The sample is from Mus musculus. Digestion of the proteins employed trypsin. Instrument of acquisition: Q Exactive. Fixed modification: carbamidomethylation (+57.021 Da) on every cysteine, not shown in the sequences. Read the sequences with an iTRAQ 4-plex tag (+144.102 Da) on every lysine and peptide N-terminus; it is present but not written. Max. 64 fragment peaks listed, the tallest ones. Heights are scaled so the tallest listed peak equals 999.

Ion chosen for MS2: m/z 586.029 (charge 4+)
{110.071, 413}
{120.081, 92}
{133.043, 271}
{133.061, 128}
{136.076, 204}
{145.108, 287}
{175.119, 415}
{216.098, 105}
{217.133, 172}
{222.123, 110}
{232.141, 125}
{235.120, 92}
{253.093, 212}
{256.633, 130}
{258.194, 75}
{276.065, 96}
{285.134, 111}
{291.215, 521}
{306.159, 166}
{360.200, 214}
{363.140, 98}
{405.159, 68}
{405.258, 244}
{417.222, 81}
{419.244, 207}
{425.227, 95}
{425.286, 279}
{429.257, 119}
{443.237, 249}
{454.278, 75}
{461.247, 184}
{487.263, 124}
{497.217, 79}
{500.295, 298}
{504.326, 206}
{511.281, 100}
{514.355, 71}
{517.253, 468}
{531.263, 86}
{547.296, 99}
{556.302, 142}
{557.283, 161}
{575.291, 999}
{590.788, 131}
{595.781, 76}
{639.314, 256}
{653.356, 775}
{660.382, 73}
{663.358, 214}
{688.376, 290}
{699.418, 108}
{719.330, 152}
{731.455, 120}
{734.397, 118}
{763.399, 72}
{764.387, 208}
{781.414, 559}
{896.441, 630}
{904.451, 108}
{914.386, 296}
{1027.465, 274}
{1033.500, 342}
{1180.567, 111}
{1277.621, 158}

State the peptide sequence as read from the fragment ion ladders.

With m/z 586.029 and charge 4+, the precursor has a neutral mass of 2340.087 Da.

y ladder, starting at 19.018 for water plus a proton, read from the C-terminus:
y1 175.119: +156.101 = R
y2 306.159: +131.040 = M
y3 419.244: +113.085 = L/I
y4 556.302: +137.058 = H
y5 653.356: +97.054 = P
y6 781.414: +128.058 = Q
y7 896.441: +115.027 = D
y8 1033.500: +137.059 = H
y9 1180.567: +147.067 = F
y10 1277.621: +97.054 = P
Spacing between the final y ion and MH+: 1063.47 = a gap that this step does not resolve

b series, N-terminal residue first, counted from a proton (1.007):
b1 232.141: +231.134 = S with the terminal +144.10
b2 360.200: +128.059 = Q
b3 461.247: +101.047 = T
b4 575.291: +114.044 = N
b5 688.376: +113.085 = L/I
b7 904.451: +216.075 = a gap that could be D + T, or E + S

b 904.451 plus y 1277.621 differs from the neutral mass plus two protons by 160.03 = C(+57.02)

What the steps support is SQTNL[216.075]CPFHDQPHLMR; they leave the rest open. Any L could be I.

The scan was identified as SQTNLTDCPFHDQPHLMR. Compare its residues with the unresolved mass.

TD weighs 216.075, for the gap of 216.075.
Total: 2340.086 Da calculated, 2340.087 Da from the precursor.

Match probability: 99%
Fragment assignments:
Imm-H 110.071
Imm-F 120.081
Imm-C(cam) 133.043
tag ion 145.108
y1 175.119
int(TN) 216.098
b1 232.141
int(PH) 235.120
int(HD) 253.093
int(DC) 276.065
int(FH) 285.134
y2 306.159
b2 360.200
int(CPF) 405.159
y3 419.244
b3-18 443.237
b3 461.247
int(PFHD) 497.217
y8(2+) 517.253
a4 547.296
y4 556.302
b4-18 557.283
b4 575.291
y9(2+) 590.788
y10(2+) 639.314
y5 653.356
a5 660.382
b5 688.376
y11(2+) 719.330
y6-17 764.387
y6 781.414
y7 896.441
b7 904.451
y8 1033.500
y9 1180.567
y10 1277.621